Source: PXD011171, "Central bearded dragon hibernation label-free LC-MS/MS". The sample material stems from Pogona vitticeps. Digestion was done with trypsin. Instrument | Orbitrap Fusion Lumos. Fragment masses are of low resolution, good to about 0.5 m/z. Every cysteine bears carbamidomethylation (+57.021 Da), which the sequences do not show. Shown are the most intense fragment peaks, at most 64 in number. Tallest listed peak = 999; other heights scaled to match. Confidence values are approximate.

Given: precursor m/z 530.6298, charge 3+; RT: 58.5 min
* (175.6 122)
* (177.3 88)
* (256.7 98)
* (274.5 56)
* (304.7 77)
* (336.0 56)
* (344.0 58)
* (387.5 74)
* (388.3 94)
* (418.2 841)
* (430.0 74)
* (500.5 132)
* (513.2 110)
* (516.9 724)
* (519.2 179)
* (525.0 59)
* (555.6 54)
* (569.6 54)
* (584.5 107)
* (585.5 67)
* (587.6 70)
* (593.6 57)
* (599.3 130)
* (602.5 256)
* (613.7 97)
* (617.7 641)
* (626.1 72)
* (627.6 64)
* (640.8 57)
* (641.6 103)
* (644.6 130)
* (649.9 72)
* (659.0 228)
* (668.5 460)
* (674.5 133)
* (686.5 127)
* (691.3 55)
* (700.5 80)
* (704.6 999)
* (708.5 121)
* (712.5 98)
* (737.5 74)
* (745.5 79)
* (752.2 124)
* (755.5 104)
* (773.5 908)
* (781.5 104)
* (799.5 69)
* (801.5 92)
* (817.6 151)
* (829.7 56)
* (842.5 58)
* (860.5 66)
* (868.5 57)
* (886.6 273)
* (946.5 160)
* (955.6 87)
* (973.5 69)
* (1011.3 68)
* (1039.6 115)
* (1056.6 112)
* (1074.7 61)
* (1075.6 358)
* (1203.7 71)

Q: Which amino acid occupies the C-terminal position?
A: Arginine, symbol R.

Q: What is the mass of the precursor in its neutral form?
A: In daltons, 1588.868, from (m/z − 1.00728) × 3.

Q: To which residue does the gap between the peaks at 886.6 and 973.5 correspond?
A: The two peaks differ by 86.9; this matches serine (S), residue mass 87.0.

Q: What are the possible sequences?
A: {"SSVLKEEISTVLER": "99%"}

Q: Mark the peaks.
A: 525.0 (prec-H2O^3); 587.6 (b11^2); 593.6 (y10-H2O^2); 599.3 (y5-H2O); 602.5 (y10^2); 617.7 (y5); 659.0 (y11^2); 686.5 (y6-H2O); 704.6 (y6); 708.5 (b13^2 or y12^2); 752.2 (y13^2); 755.5 (b7-H2O); 773.5 (b7); 799.5 (y7-H2O); 817.6 (y7); 868.5 (b8-H2O); 886.6 (b8); 946.5 (y8); 955.6 (b9-H2O); 973.5 (b9); 1056.6 (b10-H2O); 1074.7 (b10); 1075.6 (y9); 1203.7 (y10)

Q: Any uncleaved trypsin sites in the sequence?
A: 1 missed, following K5.

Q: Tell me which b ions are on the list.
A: b7, b8, b9, b10 and b11.

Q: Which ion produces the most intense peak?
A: m/z 704.6 = y6; the last 6 residues (STVLER), charge 1+.